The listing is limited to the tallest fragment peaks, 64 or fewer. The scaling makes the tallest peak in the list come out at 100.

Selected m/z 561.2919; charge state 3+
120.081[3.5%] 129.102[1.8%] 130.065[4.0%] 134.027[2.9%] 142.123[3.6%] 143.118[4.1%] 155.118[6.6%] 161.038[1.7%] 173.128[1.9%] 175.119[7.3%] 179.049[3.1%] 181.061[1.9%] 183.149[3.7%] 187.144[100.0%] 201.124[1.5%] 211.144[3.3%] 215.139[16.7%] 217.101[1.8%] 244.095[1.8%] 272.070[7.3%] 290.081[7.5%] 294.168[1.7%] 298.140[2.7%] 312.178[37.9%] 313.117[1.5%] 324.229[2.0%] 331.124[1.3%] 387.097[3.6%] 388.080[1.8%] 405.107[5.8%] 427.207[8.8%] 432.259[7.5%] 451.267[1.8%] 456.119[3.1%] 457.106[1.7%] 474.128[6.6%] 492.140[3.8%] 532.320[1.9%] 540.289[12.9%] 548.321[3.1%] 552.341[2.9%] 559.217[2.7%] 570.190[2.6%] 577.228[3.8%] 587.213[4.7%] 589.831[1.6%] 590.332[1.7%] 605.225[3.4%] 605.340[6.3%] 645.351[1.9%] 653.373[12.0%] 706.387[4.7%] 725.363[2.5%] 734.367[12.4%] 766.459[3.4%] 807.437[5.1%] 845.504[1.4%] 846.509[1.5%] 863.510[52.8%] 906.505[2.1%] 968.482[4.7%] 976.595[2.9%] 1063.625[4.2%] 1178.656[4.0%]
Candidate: TIC[Carbamidomethyl]Q[Deamidated]DSLPLLLDHR, confident, 99%
PTMs: carbamidomethylation on C3 and deamidation on Q4; Mass error: +2.0 ppm; Bonds covered: 11 of 13; Taxon: Homo sapiens; Observed mass: 1680.854 Da
Fragment matches: 173.128: int SL-28 | 175.119: y1 | 183.149: int LP-28 | 187.144: a2 | 201.124: int SL | 211.144: int LP | 215.139: b2 | 290.081: int C[Carbamidomethyl]Q[Deamidated] | 294.168: y2-18 | 312.178: y2 | 324.229: int LPL | 405.107: int C[Carbamidomethyl]Q[Deamidated]D | 427.207: y3 | 432.259: y7^2 | 492.140: int C[Carbamidomethyl]Q[Deamidated]DS | 532.320: y9^2 | 540.289: y4 | 552.341: int PLLLD | 589.831: y10^2 | 590.332: y10^2 M+1 | 645.351: y11-18^2 | 653.373: y5 | 725.363: y12-18^2 | 734.367: y12^2 | 766.459: y6 | 845.504: y7-18 | 846.509: y7-18 M+1 | 863.510: y7 | 976.595: y8 | 1063.625: y9 | 1178.656: y10

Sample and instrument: The sample was prepared from Homo sapiens. Proteins were proteolysed with trypsin. Peptide fragmentation: HCD.